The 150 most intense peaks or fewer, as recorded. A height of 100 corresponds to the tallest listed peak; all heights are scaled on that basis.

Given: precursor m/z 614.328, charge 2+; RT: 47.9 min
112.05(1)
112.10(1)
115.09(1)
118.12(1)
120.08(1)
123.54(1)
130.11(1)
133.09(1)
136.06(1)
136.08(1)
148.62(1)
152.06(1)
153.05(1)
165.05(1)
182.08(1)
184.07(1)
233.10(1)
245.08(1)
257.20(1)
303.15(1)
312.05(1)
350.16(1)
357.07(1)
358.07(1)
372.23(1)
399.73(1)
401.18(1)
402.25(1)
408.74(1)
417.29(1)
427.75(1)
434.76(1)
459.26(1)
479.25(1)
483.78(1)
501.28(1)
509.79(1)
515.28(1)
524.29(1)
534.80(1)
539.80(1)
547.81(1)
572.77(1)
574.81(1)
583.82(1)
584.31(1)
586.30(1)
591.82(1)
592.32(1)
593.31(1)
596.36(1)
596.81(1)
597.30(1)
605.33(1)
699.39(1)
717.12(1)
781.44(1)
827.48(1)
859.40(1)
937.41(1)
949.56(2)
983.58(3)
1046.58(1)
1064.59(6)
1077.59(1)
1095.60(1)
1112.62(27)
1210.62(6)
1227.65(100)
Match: DERKLRTFY, 99%
Mods: none
Calculated mass: 1226.6408 Da
Intensity explained: 85%
Bonds covered: 7 of 8
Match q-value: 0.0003
Protein match: Small ribosomal subunit protein eS6 (RPS6, P62753)
Position in protein: 20-28
Explained peaks:
1227.65 precursor+
1112.62 y8+
983.58 y7+
1046.58 b8+
1095.60 y8-NH3+
827.48 y6+
605.33 precursor-H2O++
547.81 y8-H2O++
483.78 y7-NH3++
120.08 immonium F
699.39 y5+
399.73 b6++
515.28 b8-NH3++
586.30 y4+
182.08 y1+
136.08 immonium Y
781.44 b6-NH3+
401.18 b3+
245.08 b2+

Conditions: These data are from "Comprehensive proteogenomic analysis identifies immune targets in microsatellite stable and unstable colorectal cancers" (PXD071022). The sample was taken from Homo sapiens. No digest: the peptides were measured without adding a protease. Mass spectrometer: Orbitrap Ascend.